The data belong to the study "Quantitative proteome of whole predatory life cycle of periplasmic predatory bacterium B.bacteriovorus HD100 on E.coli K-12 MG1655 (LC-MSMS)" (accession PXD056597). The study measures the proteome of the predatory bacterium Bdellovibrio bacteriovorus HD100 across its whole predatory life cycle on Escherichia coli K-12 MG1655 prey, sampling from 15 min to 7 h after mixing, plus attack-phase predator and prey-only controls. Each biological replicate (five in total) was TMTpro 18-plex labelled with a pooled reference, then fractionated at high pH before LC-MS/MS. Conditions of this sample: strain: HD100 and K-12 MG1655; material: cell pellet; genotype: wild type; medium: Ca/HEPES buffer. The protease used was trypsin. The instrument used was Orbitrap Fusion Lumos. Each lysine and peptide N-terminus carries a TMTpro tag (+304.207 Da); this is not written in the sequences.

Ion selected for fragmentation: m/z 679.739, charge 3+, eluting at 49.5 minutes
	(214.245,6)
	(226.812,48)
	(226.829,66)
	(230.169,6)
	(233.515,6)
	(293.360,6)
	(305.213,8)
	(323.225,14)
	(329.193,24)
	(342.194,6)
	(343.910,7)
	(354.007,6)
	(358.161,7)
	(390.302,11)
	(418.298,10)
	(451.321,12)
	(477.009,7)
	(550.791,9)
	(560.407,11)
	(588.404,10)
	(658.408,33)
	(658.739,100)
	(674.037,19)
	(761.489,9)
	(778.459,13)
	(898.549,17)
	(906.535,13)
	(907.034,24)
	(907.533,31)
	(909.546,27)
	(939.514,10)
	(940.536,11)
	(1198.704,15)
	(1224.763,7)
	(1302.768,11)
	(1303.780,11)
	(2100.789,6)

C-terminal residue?
The residue is arginine (R).

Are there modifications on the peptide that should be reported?
Yes, report oxidation on M4.

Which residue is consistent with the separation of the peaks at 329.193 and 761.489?
Difference 432.296, in line with lysine (K) with a TMTpro tag (residue mass 432.302).

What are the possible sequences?
1. IGIM[Oxidation]PGHIHKPGR (confidence 0.99)

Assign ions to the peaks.
329.19 y3, 761.49 y4, 898.55 y5, 1302.77 y9, 418.30 b1, 588.40 b3, 390.30 a1, 560.41 a3, 658.41 prec-CH4SO^3, 305.21 whole tag, 1303.78 y9 isotope

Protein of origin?
Succinate--CoA ligase [ADP-forming] subunit alpha (sucD, Q6MGW0), residues 135 to 147.